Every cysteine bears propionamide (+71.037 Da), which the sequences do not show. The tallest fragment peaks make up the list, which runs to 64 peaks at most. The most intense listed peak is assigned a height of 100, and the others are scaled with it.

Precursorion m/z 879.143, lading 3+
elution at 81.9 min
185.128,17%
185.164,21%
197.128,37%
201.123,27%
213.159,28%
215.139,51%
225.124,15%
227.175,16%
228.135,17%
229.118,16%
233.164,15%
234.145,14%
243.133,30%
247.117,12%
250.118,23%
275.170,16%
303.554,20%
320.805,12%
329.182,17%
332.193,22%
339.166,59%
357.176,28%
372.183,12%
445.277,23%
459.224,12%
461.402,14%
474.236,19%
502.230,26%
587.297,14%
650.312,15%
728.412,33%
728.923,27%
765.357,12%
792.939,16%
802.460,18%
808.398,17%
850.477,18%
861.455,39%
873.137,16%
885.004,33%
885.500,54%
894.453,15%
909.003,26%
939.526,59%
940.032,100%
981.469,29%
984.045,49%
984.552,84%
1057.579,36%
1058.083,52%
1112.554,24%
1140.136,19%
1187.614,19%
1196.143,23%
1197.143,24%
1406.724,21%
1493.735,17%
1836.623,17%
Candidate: unassigned
Observed mass: 2634.407 Da

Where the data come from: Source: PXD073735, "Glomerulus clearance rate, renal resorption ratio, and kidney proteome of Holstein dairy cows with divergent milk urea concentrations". In terms of species, the sample is from Bos taurus. Recorded for this sample: strain: German Holstein; material: kidney cortex and medulla; medium: total mixed ration, 15% crude protein. Protein digestion was performed with trypsin. Instrument for these spectra: Q Exactive HF.